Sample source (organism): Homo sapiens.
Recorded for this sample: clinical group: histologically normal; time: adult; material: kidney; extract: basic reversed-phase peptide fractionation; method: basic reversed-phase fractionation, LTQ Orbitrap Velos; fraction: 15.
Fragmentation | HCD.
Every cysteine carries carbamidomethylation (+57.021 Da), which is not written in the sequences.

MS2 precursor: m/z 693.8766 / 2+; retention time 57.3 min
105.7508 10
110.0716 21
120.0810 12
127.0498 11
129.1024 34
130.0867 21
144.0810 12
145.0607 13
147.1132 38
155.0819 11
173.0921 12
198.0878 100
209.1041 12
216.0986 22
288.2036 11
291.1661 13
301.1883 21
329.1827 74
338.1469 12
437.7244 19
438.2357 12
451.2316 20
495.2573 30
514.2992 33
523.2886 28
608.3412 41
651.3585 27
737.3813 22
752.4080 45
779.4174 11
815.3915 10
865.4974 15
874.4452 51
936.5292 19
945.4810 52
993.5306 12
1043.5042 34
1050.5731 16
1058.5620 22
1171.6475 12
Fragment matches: {"y1": 147.1132, "y3": 291.1661, "y4": 438.2357, "y5": 495.2573, "y6": 608.3412, "y7": 737.3813, "y8": 874.4452, "y8 2+": 437.7244, "y9": 945.4810, "y10": 1058.5620, "y11": 1171.6475, "b1": 145.0607, "b2": 216.0986, "b3": 329.1827, "y1-H2O": 129.1024, "y1-NH3": 130.0867, "b2-H2O": 198.0878, "a3": 301.1883, "int(AH)": 209.1041, "int(AHE)": 338.1469, "int(LAHE)": 451.2316, "imm H": 110.0716, "imm F": 120.0810}
Shortlist:
1. [Carbamyl]-TALLAHEIGFGSK - secure, 99%
Chemical formula: C62H99N17O19 | Precursor error: +6.0 ppm | Bond coverage: 11 of 12 | Species: Homo sapiens | Precursor neutral mass: 1385.739 Da